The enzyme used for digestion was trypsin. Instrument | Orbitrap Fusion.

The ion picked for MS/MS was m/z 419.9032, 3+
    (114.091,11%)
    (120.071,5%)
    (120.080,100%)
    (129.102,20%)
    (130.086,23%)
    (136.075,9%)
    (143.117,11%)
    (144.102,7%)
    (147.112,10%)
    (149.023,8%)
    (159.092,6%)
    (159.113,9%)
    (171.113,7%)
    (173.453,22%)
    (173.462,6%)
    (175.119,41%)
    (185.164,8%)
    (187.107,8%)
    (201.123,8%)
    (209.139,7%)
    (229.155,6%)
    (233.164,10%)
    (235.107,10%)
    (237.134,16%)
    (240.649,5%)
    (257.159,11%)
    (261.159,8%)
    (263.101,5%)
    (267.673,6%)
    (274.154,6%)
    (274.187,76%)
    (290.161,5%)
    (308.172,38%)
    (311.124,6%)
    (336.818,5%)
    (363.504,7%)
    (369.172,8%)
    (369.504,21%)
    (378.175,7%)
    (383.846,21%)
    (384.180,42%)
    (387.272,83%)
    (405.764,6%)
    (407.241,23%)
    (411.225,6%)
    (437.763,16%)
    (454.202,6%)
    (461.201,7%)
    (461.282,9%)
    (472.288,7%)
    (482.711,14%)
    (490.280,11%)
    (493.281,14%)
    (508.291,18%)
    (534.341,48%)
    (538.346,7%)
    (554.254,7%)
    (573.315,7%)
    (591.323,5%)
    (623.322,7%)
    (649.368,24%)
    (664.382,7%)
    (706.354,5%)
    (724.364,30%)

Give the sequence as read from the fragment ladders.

The precursor ion (m/z 419.9032, charge 3+) has a neutral mass of 1256.688 Da.

From a start of water plus a proton (19.018), the y ions read from the C-terminal end:
y1 175.119: +156.101 = R
y2 274.187: +99.068 = V
y3 387.272: +113.085 = L/I
y4 534.341: +147.069 = F
y5 649.368: +115.027 = D
From the last y ion to the whole peptide (MH+): 608.33 = an unread stretch

b ladder from the N-terminus, baseline proton = 1.007:
b2 171.113: +170.106 = a gap (could be A + V, or G + L/I, in either order)
b3 308.172: +137.059 = H
b4 407.241: +99.069 = V
b5 508.291: +101.050 = T
b7 724.364: +216.073 = a gap (could be D + T, or E + S, in either order)

Across the two ladders, b 508.291 to the complement of y 649.368: 101.04 = T

That gives [gap 170.106]HVTTDFLVR; these steps do not settle the rest. Leu and Ile weigh the same, so both are written L.

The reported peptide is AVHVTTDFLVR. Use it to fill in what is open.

170.106 = AV (calculated 170.106)
Total: 1256.688 Da calculated, 1256.688 Da from the precursor.

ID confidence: 99%
Matched peaks:
- 120.080: F immonium
- 387.272: y3+
- 274.187: y2+
- 534.341: y4+
- 175.119: y1+
- 308.172: b3+
- 724.364: b7+
- 649.368: y5+
- 407.241: b4+
- 508.291: b5+
- 237.134: int(VH)
- 490.280: b5-H2O+
- 143.117: a2+
- 257.159: y2-NH3+
- 233.164: int(FL-CO)
- 235.107: int(DF-CO)
- 261.159: int(FL)
- 201.123: int(VT)
- 171.113: b2+
- 209.139: int(VH-CO)
- 267.673: y4++
- 591.323: b6-H2O+
- 263.101: int(DF)
- 290.161: b3-H2O+
- 706.354: b7-H2O+